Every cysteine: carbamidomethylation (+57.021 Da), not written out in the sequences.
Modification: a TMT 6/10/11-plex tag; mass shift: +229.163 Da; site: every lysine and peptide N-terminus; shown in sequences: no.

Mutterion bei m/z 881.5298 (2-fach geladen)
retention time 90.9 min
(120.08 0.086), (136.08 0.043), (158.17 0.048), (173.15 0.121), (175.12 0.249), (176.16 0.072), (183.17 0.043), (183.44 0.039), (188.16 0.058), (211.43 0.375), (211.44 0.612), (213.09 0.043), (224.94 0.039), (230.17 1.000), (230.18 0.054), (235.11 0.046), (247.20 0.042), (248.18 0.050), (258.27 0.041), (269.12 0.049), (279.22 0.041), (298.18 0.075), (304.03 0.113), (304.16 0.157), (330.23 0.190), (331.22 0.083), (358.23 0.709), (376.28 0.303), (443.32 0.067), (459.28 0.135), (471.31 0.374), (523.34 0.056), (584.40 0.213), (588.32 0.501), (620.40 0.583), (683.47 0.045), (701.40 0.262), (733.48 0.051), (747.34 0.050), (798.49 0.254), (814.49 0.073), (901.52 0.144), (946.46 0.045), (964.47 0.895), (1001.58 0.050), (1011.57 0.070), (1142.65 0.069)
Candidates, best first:
- TQEILSQLPFK	0.99
Modified residues: only the fixed ones
Molecular formula: C76[13C]8H138N16[15N]2O22
Calculated mass: 1761.0442 Da
Explained intensity: 39%
Observed mass: 1761.045 Da
Labelled peaks: imm. F (120.08), whole tag (230.17), b1 (331.22), y1 (376.28), b2 (459.28), y2 (523.34), b3 (588.32), y3 (620.40), b4 (701.40), y4 (733.48), b5 (814.49), b6 (901.52), b7-H2O (1011.57), b8 (1142.65)

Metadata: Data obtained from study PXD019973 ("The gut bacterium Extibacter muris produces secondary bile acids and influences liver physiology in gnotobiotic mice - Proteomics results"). Organism: Mus musculus. Sample conditions: material: liver. Digestion: trypsin. Spectra were acquired on Q Exactive HF.